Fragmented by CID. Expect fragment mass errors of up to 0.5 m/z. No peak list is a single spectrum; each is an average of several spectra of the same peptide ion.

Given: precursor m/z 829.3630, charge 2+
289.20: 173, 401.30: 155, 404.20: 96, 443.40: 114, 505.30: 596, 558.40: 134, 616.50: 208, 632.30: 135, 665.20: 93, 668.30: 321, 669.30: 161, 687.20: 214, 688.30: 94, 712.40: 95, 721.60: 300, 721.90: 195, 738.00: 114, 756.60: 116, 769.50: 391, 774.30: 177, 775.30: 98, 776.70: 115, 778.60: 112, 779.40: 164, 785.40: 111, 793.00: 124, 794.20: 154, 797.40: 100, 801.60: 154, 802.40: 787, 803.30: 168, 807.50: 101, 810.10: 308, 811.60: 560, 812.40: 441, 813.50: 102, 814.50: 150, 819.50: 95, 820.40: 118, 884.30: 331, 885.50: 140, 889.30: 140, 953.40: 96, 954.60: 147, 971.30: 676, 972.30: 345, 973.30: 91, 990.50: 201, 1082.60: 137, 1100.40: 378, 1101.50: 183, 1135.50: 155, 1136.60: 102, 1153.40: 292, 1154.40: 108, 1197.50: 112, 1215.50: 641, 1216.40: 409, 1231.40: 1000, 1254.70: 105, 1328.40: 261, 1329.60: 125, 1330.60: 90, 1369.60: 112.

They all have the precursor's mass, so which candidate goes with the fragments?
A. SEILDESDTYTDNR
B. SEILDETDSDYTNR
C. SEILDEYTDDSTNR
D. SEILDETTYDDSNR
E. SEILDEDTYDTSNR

Pick A, SEILDESDTYTDNR. Matches (b and y ions) = 22 for A, 14 for B, 13 for C, 14 for D and 13 for E.

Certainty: confident, 99%
Fragment matches:
  289.20 y2
  404.20 y3
  443.40 b4
  505.30 y4
  558.40 b5
  668.30 y5
  687.20 b6
  688.30 b6+i
  721.60 y12^2
  769.50 y6
  774.30 b7
  775.30 b7+i
  820.40 p-H2O^2
  884.30 y7
  889.30 b8
  953.40 y8-H2O
  971.30 y8
  972.30 y8+i
  990.50 b9
  1100.40 y9
  1101.50 y9+i
  1135.50 b10-H2O
  1136.60 b10-H2O+i
  1153.40 b10
  1154.40 b10+i
  1197.50 y10-H2O
  1215.50 y10
  1216.40 y10+i
  1328.40 y11
  1329.60 y11+i
  1369.60 b12